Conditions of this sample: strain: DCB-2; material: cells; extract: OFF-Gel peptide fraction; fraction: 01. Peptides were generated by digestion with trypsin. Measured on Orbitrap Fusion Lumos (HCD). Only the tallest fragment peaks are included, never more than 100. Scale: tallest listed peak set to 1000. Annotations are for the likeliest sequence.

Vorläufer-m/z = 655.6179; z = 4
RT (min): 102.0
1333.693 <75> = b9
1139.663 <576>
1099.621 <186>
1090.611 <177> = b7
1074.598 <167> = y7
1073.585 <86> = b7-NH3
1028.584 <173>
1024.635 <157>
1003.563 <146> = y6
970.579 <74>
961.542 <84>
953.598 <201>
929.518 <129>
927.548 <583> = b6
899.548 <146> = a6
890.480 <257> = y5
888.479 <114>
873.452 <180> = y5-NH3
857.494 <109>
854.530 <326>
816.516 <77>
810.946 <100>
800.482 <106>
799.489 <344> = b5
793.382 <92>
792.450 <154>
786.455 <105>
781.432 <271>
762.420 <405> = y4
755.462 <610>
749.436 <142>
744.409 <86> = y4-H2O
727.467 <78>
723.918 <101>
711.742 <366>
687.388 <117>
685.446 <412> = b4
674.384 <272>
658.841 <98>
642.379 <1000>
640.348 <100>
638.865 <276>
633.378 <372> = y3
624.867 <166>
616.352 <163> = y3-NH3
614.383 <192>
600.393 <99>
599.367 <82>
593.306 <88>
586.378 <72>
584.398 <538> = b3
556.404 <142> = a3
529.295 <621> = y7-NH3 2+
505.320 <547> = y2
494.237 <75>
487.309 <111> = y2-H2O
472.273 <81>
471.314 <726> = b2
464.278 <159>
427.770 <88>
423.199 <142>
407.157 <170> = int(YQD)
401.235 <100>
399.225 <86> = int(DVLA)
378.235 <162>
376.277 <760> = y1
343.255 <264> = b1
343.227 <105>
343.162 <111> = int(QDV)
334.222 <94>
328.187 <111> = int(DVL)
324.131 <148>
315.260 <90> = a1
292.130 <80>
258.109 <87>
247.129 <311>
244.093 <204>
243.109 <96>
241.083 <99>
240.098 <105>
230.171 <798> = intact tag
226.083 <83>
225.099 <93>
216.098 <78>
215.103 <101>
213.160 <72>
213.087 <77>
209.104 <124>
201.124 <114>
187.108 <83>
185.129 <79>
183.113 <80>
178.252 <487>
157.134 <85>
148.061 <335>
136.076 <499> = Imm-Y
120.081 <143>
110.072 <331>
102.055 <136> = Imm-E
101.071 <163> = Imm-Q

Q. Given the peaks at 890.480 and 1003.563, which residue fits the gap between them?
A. It works out to 113.083, which fits leucine or isoleucine (L/I) (residue mass 113.084).

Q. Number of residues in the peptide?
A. It contains 18 residues.

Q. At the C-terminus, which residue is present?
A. K (lysine).

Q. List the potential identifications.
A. (tmt)-IQITNQYQDVLALQEQEK(tmt) (prob. 99%)

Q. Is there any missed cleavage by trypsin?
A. The peptide contains none.

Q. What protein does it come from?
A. Outer membrane efflux protein (Dhaf_4479, B8FWI2), residues 146 to 163.

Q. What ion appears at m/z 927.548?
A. m/z 927.548 represents b6, namely the first 6 residues (IQITNQ), charge 1+.

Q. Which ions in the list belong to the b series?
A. b1, b2, b3, b4, b5, b6, b7 and b9.